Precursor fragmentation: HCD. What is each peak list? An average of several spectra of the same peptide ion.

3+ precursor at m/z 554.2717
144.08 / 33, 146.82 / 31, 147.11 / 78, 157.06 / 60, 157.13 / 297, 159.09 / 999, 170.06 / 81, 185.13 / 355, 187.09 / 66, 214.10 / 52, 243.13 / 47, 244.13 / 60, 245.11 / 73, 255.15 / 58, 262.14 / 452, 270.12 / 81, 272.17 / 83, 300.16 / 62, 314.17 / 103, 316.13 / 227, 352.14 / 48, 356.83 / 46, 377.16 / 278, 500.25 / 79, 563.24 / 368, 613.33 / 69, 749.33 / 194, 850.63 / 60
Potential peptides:
1. ALEWLADIWWDDK (secure)
Modified residues: none
Elemental formula: C80H109N17O22
Matched intensity: 84%
Fragment ions:
y1	147.11
a2	157.13
Imm-W	159.09
b2	185.13
int LE	243.13
y2-H2O	244.13
y2-NH3	245.11
y2	262.14
int LAD	300.16
b3	314.17
int EW	316.13
y3	377.16
b4	500.25
y4	563.24
b5	613.33
y5	749.33